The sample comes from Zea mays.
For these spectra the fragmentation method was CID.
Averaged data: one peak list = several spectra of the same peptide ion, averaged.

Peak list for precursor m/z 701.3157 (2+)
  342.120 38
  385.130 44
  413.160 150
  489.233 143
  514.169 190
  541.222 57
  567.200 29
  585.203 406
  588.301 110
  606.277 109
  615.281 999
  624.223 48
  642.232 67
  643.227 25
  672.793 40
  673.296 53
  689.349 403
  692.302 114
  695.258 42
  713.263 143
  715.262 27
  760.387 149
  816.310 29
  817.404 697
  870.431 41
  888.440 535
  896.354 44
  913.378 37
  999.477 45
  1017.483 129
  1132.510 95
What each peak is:
- 489.233: y4
- 588.301: y5 +V
- 689.349: y6 +T
- 760.387: y7 +A
- 817.404: y8 +G
- 888.440: y9 +A
- 1017.483: y10 +E
- 1132.510: y11 +D
- 615.281: y12^2 +P
- 672.793: y13^2 +D
- 385.130: b4
- 514.169: b5 +E
- 585.203: b6 +A
- 642.232: b7 +G
- 713.263: b8 +A
- 913.378: b10 +TV
- 870.431: y9-H2O
- 999.477: y10-H2O
- 606.277: y12-H2O^2
- 567.200: b6-H2O
- 624.223: b7-H2O
- 695.258: b8-H2O
- 692.302: parent-H2O^2
- 342.120: PDE internal
- 413.160: PDEA internal
- 541.222: PDEAGA internal
- 643.227: b7 13C
- 673.296: y13^2 13C
Interpretation: GDPDEAGATVENAR
Match confidence: 99%
Modifications: none